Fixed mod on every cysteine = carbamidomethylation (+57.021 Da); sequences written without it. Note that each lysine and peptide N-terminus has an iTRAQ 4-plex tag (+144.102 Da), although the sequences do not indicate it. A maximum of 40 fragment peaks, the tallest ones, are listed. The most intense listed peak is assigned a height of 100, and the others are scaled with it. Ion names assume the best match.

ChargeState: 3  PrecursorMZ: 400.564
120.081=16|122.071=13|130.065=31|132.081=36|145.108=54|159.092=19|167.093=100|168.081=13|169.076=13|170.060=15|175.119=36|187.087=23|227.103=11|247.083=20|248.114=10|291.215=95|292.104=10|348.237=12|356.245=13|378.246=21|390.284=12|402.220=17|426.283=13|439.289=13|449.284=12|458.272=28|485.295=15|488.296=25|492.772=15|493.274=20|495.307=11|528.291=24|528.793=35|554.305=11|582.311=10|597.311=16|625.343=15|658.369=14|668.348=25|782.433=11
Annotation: 175.119 -> y1 +R, 492.772 -> y8++, 402.220 -> b2 +AW, 597.311 -> y5-NH3, 668.348 -> y6-NH3, 782.433 -> b6-NH3, 159.092 -> immonium W, 145.108 -> tag ion
Top hit: AWLAGRPER (good, 90%)
Mods: only the fixed ones | Calculated monoisotopic mass: 1198.6693 Da | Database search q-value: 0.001 | Residues whose order the peaks leave open: L3-E8

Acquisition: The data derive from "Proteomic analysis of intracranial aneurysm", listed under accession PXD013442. The biological material was derived from Homo sapiens. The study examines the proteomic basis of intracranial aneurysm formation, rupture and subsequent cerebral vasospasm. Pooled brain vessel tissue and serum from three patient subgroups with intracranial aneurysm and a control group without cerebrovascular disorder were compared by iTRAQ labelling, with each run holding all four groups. Recorded for this sample: material: brain vessel tissue; groups in itraq mix: control and three intracranial aneurysm subgroups (pooled). Protein cleavage by trypsin. Fragmentation by HCD; spectra measured on LTQ Orbitrap.